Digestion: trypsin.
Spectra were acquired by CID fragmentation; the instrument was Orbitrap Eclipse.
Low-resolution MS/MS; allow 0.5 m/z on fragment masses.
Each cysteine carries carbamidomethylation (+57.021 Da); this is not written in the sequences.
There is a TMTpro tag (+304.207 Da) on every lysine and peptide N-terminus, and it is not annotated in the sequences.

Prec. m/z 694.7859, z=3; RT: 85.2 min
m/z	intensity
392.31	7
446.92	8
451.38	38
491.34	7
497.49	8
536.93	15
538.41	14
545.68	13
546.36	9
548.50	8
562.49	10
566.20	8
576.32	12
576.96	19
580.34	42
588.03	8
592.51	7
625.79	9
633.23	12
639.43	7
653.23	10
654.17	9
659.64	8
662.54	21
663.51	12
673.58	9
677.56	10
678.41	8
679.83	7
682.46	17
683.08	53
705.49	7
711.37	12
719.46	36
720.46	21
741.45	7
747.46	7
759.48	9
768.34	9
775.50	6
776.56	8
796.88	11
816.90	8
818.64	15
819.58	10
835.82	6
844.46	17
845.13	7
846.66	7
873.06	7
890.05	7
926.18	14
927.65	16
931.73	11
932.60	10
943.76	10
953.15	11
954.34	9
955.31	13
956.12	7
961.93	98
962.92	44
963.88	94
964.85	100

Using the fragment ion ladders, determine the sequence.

The 3+ precursor ion, m/z 694.7859, has neutral mass 2081.336 Da.

The y series goes from the C-terminus, and its starting value is water plus a proton (19.018):
y1 451.38: +432.36 = K(+304.21)
y3 662.54: +211.16 = a gap that could be N + P
y4 719.46: +56.92 = G
From the last y ion to the whole peptide (MH+): 1362.88 = residues left unassigned

Start at 1.007 (a proton) and follow the b series from the N-terminus:
b1 392.31: +391.30 = S with the terminal +304.21
b2 491.34: +99.03 = V
b3 592.51: +101.17 = T
b4 705.49: +112.98 = L/I
b5 818.64: +113.15 = L/I
b6 931.73: +113.09 = L/I

Joining the ladders at b 931.73 and y 719.46: 432.16 = K(+304.21)

These singly charged ions give only part of the sequence: SVTLLLKG[gap 211.16]K. Read L as L or I.

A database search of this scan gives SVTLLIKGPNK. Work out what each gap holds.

Gap 211.16 -> PN (211.096)
Calculated mass 2081.339 Da; observed 2081.336 Da.

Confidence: 99%
Fragment ions: [(392.31, "b1"), (451.38, "y1"), (491.34, "b2"), (576.32, "y5^2"), (592.51, "b3"), (633.23, "y6^2"), (662.54, "y3"), (663.51, "y3 isotope"), (682.46, "b7^2"), (705.49, "b4"), (711.37, "b8^2"), (719.46, "y4"), (720.46, "y4 isotope"), (759.48, "b9^2"), (796.88, "y9^2"), (818.64, "b5"), (819.58, "b5 isotope"), (931.73, "b6")]